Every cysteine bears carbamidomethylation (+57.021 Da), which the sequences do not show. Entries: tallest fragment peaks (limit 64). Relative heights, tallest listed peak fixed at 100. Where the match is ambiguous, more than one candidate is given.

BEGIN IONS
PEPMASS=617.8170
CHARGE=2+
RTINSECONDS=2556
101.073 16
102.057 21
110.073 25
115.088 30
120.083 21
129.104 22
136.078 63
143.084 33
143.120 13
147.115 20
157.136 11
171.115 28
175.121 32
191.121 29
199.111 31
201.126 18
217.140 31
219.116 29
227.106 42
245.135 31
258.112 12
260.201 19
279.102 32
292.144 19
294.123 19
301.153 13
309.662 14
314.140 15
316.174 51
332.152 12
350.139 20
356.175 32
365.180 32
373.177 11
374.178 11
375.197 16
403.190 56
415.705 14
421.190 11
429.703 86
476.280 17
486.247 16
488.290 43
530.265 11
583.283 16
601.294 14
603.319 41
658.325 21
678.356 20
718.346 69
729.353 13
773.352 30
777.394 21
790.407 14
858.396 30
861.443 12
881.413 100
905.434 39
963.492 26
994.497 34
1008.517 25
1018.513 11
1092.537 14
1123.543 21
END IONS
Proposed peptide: PEFASEEGQLK
Match confidence: 55%
Observed mass: 1233.619 Da
Assigned peaks: 101.073 (Imm-Q), 102.057 (Imm-E), 120.083 (Imm-F), 129.104 (y1-H2O+), 147.115 (y1+), 199.111 (a2+), 227.106 (b2+), 260.201 (y2+), 374.178 (b3+), 790.407 (y7+), 861.443 (y8+), 1008.517 (y9+)

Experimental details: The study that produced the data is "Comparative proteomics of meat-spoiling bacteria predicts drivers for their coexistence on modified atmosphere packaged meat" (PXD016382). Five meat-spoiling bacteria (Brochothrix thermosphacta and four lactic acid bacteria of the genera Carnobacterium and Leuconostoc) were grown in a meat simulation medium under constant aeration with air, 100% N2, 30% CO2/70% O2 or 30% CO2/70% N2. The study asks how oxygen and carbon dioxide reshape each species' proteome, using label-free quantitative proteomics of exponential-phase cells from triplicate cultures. The sample: material: bacterial cells; medium: meat simulation medium; time: exponential growth phase. Protein cleavage by trypsin. Instrument and fragmentation method: Q Exactive HF-X, HCD.